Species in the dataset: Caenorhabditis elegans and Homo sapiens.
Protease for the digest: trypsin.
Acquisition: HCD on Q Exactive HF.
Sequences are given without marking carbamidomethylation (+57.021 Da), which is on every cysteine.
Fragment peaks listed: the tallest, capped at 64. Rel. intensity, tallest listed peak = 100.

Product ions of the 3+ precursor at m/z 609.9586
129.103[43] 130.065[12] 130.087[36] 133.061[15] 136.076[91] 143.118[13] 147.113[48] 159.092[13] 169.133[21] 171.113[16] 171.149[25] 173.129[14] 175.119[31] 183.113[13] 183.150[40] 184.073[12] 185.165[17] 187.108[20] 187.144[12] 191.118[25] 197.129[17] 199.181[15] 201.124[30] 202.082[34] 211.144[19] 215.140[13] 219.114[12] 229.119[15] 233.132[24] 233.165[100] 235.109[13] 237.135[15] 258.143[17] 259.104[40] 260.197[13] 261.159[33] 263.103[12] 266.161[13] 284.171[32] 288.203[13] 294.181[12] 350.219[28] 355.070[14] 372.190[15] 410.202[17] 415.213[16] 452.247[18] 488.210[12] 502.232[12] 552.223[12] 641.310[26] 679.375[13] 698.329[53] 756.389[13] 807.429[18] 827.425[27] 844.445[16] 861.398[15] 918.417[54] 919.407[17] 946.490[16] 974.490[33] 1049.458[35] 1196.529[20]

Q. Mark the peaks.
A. 147.11 (y1), 284.17 (y2), 415.21 (y3), 641.31 (y5), 698.33 (y6), 861.40 (y7), 918.42 (y8), 1049.46 (y9), 1196.53 (y10), 261.16 (b2), 129.10 (y1-H2O), 130.09 (y1-NH3), 266.16 (y2-H2O), 502.23 (b5-NH3), 233.17 (a2), 258.14 (SGL internal), 259.10 (NSG internal), 372.19 (LNSG internal), 136.08 (imm(Y))

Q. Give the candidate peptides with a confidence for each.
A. FLNSGLFMGYGPEMHK, almost certain

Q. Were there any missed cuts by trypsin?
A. No site was missed.

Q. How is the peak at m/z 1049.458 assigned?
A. m/z 1049.458: y9, the last 9 residues (MGYGPEMHK), charge 1+.

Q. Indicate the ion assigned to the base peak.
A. That's a2 at m/z 233.165, in other words the first 2 residues (FL), charge 1+, minus CO.

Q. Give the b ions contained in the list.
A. b2.